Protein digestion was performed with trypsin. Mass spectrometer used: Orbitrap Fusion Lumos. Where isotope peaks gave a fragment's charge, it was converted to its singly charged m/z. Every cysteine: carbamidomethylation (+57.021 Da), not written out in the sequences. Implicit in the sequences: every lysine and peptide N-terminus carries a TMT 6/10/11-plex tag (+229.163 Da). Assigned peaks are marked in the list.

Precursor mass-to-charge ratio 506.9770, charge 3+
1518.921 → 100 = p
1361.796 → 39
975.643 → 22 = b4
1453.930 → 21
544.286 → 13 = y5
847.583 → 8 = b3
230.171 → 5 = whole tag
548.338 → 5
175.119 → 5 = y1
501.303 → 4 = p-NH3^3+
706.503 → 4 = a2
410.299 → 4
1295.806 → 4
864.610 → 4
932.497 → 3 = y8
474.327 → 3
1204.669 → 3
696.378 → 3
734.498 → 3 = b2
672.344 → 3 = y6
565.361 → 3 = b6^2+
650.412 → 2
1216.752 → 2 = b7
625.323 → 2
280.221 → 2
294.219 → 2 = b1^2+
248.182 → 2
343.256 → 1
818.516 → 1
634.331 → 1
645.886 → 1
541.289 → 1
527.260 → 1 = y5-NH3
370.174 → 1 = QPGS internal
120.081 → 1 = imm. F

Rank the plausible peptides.
KFLQPGSQR
ID confidence: 0.99

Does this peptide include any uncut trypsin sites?
1 in total, after K1.

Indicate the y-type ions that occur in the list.
y1, y5, y6 and y8.

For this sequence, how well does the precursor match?
The expected m/z is 506.9767, making the error +0.5 ppm.